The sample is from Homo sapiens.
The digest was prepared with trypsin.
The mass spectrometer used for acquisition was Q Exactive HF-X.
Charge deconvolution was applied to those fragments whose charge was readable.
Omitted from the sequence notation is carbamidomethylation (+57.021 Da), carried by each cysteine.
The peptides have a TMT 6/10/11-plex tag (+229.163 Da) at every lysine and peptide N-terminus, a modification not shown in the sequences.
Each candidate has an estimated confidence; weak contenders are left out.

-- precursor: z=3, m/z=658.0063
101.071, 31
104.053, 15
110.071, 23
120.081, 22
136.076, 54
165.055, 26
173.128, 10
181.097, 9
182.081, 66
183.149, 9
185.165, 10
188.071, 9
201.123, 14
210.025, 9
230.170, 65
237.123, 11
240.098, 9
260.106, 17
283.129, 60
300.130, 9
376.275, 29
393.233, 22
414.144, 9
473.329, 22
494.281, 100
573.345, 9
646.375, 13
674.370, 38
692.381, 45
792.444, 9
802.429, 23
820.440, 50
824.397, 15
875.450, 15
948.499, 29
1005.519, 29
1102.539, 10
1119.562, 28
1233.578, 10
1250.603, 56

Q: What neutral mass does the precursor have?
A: Mass (neutral) 1970.997 Da, computed as (m/z − 1.00728) × 3.

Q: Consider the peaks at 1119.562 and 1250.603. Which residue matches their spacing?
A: Observed difference: 131.041. Matching residue: methionine (M). Residue mass: 131.040.

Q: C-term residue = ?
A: Tyrosine (Y)

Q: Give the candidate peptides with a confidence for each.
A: YTPTQQGNMQVLVTY [very high]

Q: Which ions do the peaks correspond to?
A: 182.081 [y1], 283.129 [y2], 393.233 [b1], 494.281 [b2], 692.381 [b4], 820.440 [b5], 948.499 [b6], 1005.519 [b7], 1119.562 [b8], 1250.603 [b9], 674.370 [b4-H2O], 802.429 [b5-H2O], 1102.539 [b8-NH3], 1233.578 [b9-NH3], 792.444 [a5], 173.128 [internal VT-CO], 201.123 [internal VT], 260.106 [internal MQ], 300.130 [internal QGN], 101.071 [imm Q], 104.053 [imm M], 136.076 [imm Y], 230.170 [whole tag]

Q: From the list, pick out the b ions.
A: b1, b2, b4, b5, b6, b7, b8 and b9.

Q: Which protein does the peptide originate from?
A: Filamin-B (FLNB, O75369), residues 910 to 924.

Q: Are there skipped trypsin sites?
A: Zero missed sites.